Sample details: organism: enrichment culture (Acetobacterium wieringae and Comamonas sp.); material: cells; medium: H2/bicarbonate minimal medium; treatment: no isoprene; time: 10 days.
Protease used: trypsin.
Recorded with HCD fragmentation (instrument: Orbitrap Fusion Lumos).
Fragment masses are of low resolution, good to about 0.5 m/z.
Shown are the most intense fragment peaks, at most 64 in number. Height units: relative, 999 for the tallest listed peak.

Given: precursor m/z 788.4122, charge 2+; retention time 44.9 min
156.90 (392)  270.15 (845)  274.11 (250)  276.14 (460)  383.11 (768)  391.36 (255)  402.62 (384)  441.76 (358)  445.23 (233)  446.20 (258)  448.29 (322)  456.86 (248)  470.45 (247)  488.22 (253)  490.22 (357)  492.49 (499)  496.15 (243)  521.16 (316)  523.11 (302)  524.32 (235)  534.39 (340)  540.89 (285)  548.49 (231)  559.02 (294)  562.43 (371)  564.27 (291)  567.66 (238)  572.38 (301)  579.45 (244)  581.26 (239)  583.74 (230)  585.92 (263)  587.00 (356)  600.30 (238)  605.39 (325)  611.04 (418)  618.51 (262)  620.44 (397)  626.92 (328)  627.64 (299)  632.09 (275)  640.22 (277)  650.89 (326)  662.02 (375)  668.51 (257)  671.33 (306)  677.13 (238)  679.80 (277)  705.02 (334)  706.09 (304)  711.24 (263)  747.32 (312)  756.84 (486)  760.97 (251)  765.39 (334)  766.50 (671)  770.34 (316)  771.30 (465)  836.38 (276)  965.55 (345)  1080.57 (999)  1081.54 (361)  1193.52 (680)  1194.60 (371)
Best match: [Carbamyl]-ILILDEATSSVDTR (prob. 45%); [Carbamyl]-LLILDEATSSVDTR (prob. 45%)
The sequence fits with Ile and with Leu.
Neutral mass: 1574.810 Da
Assignments for the leading candidate: [(156.90, "b1"), (270.15, "b2"), (276.14, "y2"), (383.11, "b3 or y7^2+"), (391.36, "y3"), (490.22, "y4"), (496.15, "b4"), (540.89, "y10^2+"), (765.39, "y7"), (836.38, "y8"), (965.55, "y9"), (1080.57, "y10"), (1081.54, "y10 isotope"), (1193.52, "y11"), (1194.60, "y11 isotope")]